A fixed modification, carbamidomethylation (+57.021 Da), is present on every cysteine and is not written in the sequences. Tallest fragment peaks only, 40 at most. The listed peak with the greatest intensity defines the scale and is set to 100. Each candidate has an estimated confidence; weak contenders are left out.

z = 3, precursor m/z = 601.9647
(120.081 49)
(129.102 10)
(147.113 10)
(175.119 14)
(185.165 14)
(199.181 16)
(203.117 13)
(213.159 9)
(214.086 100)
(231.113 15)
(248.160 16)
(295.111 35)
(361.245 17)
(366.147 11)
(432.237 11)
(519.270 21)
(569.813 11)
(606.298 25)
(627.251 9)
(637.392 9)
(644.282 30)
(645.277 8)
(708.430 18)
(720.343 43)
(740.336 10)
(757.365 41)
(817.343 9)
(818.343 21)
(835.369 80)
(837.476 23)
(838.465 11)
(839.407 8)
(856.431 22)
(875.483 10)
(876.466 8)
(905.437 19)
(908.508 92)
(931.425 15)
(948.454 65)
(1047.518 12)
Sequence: IGQQGCIVIDNSSAWR (prob. 0.99)
Modified residues: only the fixed ones; Formula: C76H122N24O25S; Theoretical neutral mass: 1802.8734 Da; Error: -0.6 ppm; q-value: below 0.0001; Observed mass: 1802.872 Da; Residues the ladder does not order: I1-C6, A14-W15
Peaks accounted for: y1 at 175.119 | internal IV-CO at 185.165 | internal IV at 213.159 | y3 at 432.237 | y4 at 519.270 | y5 at 606.298 | b6-NH3 at 627.251 | b6 at 644.282 | y6 at 720.343 | b7-NH3 at 740.336 | b7 at 757.365 | y7-NH3 at 818.343 | y7 at 835.369 | b8-NH3 at 839.407 | b8 at 856.431 | y8-NH3 at 931.425 | y8 at 948.454 | y9 at 1047.518
Apparently also in the isolation window: FM[Oxidation]AEAYILTK [z=2] - y1 at 147.113 | y2 at 248.160 | b2 at 295.111 | y3 at 361.245 | b3 at 366.147 | y5 at 637.392 | y6 at 708.430 | y7 at 837.476 | y8 at 908.508

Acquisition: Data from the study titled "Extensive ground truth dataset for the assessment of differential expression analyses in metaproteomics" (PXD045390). Peptides were produced with trypsin as the protease. Note that the data were acquired on Orbitrap Exploris 480 with HCD fragmentation.